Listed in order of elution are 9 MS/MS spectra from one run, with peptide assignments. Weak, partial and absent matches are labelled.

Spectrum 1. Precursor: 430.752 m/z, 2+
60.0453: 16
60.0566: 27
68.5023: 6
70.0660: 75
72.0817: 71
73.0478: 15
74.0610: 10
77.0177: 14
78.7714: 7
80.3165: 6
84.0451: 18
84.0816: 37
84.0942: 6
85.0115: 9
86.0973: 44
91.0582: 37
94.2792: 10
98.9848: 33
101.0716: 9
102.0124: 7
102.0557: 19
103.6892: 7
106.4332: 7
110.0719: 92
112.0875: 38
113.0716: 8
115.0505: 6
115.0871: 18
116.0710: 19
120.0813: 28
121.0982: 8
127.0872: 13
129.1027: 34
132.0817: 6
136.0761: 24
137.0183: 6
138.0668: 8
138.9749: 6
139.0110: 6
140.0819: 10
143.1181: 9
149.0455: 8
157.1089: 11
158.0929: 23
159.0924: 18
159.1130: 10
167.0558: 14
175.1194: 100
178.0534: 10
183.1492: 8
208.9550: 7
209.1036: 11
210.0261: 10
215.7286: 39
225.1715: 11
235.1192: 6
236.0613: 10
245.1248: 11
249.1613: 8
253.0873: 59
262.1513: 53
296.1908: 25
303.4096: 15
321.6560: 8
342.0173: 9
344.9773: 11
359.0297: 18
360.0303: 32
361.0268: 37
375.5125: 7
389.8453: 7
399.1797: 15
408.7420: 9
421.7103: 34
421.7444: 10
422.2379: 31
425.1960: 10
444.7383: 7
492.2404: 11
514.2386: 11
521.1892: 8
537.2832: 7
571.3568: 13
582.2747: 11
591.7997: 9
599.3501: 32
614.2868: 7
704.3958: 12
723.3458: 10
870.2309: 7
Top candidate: RLVTESR 0.55; none of these 0.45
Peak assignments:
60.0453  immonium S
72.0817  immonium V
74.0610  immonium T
84.0451  immonium E-H2O
86.0973  immonium L/I
102.0557  immonium E
112.0875  immonium R-NH3
157.1089  y1-H2O
158.0929  y1-NH3
175.1194  y1
245.1248  y2-NH3
262.1513  y2
421.7444  prec-H2O++
422.2379  prec-NH3++
492.2404  y4
571.3568  a5
599.3501  b5
704.3958  y6

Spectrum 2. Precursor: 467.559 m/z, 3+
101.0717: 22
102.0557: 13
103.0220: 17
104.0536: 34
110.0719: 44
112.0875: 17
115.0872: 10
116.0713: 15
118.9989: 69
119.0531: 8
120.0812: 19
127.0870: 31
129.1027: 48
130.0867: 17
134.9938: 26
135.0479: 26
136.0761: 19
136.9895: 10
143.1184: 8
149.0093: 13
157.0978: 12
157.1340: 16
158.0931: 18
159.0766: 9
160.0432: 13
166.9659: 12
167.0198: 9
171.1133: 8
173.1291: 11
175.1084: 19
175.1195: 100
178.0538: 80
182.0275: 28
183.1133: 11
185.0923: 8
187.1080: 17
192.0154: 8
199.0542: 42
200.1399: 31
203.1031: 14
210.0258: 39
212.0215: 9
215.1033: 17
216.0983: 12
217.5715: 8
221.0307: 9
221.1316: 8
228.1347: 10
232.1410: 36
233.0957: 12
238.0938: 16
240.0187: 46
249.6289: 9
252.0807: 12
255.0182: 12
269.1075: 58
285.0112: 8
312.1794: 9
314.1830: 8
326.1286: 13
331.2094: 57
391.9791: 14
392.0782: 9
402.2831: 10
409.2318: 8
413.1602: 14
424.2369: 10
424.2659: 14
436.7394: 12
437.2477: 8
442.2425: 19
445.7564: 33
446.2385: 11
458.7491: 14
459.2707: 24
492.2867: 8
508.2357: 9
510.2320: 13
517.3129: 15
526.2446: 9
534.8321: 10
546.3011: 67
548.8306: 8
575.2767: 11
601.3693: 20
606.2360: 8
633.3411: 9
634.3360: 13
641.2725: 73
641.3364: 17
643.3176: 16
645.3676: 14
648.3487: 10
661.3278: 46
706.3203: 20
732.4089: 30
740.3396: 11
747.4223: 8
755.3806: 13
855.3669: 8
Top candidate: MHGSIDVDSQVGR 0.99
Peak assignments:
101.0717  immonium Q
104.0536  immonium M
110.0719  immonium H
112.0875  immonium R-NH3
158.0931  y1-NH3
175.1195  y1
232.1410  y2
269.1075  b2
314.1830  y3-NH3
326.1286  b3
331.2094  y3
413.1602  b4
442.2425  y4-NH3
459.2707  y4
508.2357  b5-H2O
526.2446  b5
546.3011  y5
641.2725  b6
643.3176  y6-H2O
661.3278  y6
740.3396  b7
855.3669  b8

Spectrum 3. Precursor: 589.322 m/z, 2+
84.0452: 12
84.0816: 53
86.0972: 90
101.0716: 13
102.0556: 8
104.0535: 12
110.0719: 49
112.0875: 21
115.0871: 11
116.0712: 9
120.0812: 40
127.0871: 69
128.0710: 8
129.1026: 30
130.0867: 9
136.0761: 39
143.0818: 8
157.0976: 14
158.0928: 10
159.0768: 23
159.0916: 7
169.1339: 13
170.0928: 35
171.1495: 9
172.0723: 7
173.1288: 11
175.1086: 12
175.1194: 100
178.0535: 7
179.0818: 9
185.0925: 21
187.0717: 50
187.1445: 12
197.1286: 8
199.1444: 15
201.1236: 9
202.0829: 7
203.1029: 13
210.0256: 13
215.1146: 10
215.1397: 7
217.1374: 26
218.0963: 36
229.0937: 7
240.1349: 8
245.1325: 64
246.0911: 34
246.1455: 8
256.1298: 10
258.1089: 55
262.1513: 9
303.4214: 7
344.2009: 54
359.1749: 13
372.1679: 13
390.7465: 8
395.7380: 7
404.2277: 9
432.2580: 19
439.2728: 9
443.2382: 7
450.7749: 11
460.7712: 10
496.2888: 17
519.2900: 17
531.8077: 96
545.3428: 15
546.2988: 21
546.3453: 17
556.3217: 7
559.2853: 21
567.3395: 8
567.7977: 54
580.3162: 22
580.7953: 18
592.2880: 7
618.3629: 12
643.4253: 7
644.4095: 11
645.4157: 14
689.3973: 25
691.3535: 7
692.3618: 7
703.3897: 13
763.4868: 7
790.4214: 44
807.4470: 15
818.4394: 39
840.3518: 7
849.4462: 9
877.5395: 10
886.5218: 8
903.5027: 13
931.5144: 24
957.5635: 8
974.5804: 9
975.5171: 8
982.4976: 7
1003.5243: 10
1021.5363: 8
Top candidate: DAALSFIRER 0.85; none of these 0.15
Peak assignments:
84.0452  immonium E-H2O
86.0972  immonium L/I
102.0556  immonium E
112.0875  immonium R-NH3
120.0812  immonium F
158.0928  y1-NH3
159.0768  a2
175.1194  y1
187.0717  b2
258.1089  b3
404.2277  y6++
443.2382  y3-NH3
460.7712  y7++
496.2888  y8++
531.8077  y9++
556.3217  y4-NH3
580.3162  prec-H2O++
703.3897  y5-NH3
790.4214  y6-NH3
807.4470  y6
903.5027  y7-NH3
1003.5243  b9

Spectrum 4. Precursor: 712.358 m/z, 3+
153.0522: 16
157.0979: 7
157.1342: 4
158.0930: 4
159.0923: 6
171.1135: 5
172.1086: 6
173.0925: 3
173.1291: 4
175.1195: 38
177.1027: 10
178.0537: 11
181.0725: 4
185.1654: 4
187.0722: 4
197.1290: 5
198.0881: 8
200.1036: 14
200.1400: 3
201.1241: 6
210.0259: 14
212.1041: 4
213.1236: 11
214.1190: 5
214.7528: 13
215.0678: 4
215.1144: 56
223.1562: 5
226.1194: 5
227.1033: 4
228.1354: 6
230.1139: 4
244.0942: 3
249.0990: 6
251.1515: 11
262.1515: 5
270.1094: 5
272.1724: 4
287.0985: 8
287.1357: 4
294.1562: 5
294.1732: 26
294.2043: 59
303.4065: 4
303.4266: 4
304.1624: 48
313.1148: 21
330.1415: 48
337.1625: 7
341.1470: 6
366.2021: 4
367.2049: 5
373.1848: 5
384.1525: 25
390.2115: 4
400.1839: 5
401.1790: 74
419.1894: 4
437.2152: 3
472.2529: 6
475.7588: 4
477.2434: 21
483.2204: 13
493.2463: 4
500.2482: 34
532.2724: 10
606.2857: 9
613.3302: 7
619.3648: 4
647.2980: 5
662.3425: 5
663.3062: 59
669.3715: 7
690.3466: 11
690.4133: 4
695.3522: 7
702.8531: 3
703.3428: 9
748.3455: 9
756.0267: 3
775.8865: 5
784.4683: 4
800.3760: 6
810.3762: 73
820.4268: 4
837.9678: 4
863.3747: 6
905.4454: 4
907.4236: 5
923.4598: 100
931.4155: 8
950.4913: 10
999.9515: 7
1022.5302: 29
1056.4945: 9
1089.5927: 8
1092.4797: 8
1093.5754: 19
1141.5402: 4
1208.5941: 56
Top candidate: unknown

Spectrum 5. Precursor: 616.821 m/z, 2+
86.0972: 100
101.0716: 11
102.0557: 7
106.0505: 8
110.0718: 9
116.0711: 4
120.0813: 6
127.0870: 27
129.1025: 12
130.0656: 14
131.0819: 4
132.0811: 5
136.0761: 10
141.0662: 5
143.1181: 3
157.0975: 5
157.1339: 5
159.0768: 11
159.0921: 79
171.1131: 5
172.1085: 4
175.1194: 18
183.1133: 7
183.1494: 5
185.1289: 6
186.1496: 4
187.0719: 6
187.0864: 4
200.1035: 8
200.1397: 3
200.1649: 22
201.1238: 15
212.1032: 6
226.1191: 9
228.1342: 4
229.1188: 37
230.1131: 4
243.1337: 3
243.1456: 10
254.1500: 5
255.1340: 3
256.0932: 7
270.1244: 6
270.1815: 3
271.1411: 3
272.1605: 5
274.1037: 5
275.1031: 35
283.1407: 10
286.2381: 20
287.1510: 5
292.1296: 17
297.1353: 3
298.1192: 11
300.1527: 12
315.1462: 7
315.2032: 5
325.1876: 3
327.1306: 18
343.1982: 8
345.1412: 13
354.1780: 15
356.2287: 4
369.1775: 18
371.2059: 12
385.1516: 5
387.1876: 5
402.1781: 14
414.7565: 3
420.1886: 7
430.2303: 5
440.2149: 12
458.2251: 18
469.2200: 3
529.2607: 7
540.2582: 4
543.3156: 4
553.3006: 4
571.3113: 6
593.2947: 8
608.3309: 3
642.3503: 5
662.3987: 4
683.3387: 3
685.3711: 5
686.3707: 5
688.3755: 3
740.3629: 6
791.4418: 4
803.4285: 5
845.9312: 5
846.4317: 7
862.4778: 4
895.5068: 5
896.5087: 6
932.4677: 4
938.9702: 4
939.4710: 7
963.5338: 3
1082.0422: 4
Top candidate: no reliable match

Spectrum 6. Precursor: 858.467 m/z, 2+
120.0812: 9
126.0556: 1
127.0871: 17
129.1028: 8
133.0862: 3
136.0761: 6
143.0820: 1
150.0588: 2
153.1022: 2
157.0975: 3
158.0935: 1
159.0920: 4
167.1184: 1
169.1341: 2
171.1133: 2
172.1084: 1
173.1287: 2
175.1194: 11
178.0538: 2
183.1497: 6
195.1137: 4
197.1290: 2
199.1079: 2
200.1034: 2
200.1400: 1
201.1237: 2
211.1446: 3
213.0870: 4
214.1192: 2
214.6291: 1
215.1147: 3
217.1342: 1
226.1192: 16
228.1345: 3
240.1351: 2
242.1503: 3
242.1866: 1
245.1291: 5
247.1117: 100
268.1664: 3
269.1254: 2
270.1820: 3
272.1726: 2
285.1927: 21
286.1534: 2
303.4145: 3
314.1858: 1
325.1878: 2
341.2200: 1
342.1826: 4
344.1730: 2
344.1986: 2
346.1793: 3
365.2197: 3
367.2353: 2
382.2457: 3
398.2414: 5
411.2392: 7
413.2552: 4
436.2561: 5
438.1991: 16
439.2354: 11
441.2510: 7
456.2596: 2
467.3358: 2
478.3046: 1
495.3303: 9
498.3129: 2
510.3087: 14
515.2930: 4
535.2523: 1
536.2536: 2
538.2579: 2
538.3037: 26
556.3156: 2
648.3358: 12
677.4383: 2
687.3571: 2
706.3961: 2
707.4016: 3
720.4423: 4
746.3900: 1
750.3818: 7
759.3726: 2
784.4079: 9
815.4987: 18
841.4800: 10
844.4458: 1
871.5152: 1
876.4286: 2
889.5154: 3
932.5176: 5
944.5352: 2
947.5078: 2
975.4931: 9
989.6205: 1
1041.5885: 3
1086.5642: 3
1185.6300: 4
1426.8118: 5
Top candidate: unassigned

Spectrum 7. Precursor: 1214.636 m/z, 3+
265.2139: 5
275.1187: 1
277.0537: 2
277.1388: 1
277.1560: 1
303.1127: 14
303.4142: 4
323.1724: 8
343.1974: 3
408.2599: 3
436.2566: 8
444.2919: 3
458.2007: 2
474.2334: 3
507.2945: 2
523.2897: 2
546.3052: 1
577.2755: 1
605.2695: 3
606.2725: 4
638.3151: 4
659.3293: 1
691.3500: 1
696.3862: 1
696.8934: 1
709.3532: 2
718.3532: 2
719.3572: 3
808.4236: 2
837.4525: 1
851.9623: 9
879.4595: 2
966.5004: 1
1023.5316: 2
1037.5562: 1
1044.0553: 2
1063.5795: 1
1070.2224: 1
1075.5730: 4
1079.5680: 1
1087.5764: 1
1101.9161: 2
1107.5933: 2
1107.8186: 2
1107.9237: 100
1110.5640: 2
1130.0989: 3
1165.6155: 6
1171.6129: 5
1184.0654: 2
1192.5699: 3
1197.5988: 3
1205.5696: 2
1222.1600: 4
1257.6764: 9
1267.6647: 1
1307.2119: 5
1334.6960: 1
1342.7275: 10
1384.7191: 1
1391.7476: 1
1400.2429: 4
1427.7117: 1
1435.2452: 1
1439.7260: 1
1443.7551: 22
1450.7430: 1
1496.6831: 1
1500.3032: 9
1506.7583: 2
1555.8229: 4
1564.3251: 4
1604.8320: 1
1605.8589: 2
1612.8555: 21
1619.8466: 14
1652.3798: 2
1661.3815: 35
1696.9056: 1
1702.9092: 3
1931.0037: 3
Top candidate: no peptide assigned

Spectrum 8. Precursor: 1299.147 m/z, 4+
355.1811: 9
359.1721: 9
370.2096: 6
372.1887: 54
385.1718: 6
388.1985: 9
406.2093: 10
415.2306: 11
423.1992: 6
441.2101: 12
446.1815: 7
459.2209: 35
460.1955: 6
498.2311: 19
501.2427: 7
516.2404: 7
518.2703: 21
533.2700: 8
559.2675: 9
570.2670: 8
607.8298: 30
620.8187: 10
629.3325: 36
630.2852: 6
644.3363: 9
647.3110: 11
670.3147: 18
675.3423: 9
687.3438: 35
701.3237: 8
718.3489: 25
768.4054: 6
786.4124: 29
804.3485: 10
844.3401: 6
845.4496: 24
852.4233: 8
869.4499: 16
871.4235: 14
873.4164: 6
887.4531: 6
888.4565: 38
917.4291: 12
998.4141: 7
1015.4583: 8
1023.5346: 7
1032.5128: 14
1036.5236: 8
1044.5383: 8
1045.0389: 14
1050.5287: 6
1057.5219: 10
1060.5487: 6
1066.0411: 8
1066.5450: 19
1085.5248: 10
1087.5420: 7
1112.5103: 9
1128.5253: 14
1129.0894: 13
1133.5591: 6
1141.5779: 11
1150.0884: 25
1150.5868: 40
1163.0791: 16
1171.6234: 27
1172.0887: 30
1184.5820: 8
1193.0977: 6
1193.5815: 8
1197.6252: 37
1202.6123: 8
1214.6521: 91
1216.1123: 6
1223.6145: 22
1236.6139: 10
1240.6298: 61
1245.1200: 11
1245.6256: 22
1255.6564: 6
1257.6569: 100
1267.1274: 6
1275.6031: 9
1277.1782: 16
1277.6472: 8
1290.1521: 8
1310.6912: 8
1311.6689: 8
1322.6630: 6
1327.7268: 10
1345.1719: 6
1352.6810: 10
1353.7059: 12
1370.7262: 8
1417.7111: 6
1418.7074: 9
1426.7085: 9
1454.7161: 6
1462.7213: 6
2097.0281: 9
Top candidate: unidentified

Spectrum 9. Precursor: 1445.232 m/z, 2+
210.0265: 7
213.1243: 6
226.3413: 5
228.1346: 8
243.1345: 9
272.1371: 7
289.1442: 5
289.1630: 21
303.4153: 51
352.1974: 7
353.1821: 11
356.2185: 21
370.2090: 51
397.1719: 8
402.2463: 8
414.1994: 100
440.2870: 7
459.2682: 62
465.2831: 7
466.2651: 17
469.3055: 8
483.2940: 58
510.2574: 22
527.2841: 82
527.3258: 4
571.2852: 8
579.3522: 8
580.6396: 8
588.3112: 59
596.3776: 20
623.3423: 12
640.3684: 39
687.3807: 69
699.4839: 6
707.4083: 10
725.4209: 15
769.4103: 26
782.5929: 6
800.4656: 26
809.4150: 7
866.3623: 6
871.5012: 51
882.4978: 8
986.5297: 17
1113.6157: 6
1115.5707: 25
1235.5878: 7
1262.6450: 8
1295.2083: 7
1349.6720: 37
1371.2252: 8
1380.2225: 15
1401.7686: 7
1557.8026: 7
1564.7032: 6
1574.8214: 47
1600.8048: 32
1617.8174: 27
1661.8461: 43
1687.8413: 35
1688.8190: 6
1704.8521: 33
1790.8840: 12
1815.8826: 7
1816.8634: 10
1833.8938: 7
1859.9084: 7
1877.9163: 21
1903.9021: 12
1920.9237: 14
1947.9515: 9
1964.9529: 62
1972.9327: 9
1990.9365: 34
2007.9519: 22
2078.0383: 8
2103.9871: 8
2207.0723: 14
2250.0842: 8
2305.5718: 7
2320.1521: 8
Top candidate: no peptide assigned

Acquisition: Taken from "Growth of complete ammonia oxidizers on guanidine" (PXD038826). Sampled organism(s): Candidatus Nitrospira inopinata. The sample was digested using trypsin. Measured on Q Exactive HF (HCD).